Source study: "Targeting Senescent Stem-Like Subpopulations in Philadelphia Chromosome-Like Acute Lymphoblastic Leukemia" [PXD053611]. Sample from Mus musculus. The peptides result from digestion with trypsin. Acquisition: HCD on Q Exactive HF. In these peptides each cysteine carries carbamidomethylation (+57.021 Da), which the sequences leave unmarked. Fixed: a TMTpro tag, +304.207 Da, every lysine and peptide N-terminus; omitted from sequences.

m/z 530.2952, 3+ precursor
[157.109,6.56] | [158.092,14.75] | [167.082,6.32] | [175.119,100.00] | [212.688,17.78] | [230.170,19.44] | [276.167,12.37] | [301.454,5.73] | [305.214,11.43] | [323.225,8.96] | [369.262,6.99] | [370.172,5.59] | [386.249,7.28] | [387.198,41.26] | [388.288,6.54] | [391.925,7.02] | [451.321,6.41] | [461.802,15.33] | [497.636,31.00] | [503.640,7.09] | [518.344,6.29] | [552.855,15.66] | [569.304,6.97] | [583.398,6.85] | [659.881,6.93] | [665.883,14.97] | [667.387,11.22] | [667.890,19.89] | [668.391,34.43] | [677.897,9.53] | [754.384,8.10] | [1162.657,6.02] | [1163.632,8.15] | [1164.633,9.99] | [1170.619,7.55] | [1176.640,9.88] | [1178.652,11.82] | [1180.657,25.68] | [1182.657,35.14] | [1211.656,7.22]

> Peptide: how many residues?
8 residues in total.

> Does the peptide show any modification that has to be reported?
Yep: phosphorylation on S5.

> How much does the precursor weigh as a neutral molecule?
The neutral mass is 1587.864 Da, from (m/z − 1.00728) × 3.

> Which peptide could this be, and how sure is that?
KANLS[Phospho]PDR (99%)

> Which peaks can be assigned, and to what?
175.119: y1
387.198: y3
369.262: b1^2+
461.802: b3^2+
518.344: b4^2+
157.109: y1-H2O
158.092: y1-NH3
370.172: y3-NH3
569.304: y5-H3PO4
754.384: y7-H3PO4
552.855: b5-H3PO4^2+
497.636: parent-H3PO4^3+
305.214: whole tag